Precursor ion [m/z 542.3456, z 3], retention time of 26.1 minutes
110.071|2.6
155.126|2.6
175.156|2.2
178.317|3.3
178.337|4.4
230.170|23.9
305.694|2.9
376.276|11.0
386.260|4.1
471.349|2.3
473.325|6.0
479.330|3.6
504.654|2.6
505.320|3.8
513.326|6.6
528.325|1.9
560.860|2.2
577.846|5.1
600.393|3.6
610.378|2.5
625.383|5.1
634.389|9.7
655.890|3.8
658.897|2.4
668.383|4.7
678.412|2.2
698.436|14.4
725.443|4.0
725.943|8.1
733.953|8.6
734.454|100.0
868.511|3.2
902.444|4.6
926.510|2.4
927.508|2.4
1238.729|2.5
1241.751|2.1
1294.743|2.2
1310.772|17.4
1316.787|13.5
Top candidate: LK(+229.16)EK(+229.16)YEK(+229.16)
Conf.: 99%
Modified residues: a TMT 6/10/11-plex tag on K2, a TMT 6/10/11-plex tag on K4 and a TMT 6/10/11-plex tag on K7
Calculated monoisotopic mass: 1624.0168 Da
Share of listed intensity explained: 24%
Order not shown by the fragments: none
Annotation:
110.071|2.6 unknown
155.126|2.6 unknown
175.156|2.2 unknown
178.317|3.3 unknown
178.337|4.4 unknown
230.170|23.9 tag ion
305.694|2.9 unknown
376.276|11.0 y1
386.260|4.1 unknown
471.349|2.3 b2
473.325|6.0 unknown
479.330|3.6 b4 2+
504.654|2.6 y6 3+
505.320|3.8 y2
513.326|6.6 y4 2+
528.325|1.9 unknown
560.860|2.2 b5 2+
577.846|5.1 y5 2+
600.393|3.6 b3
610.378|2.5 unknown
625.383|5.1 b6 2+
634.389|9.7 unknown
655.890|3.8 unknown
658.897|2.4 unknown
668.383|4.7 y3
678.412|2.2 unknown
698.436|14.4 unknown
725.443|4.0 unknown
725.943|8.1 unknown
733.953|8.6 unknown
734.454|100.0 unknown
868.511|3.2 unknown
902.444|4.6 unknown
926.510|2.4 unknown
927.508|2.4 unknown
1238.729|2.5 unknown
1241.751|2.1 unknown
1294.743|2.2 unknown
1310.772|17.4 unknown
1316.787|13.5 unknown

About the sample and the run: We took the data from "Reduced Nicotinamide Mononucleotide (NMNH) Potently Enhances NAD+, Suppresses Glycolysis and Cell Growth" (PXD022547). Species sampled: Homo sapiens. Recorded for this sample: material: cultured cells. Cleavage enzyme: trypsin. Measured on Orbitrap Fusion Lumos (HCD).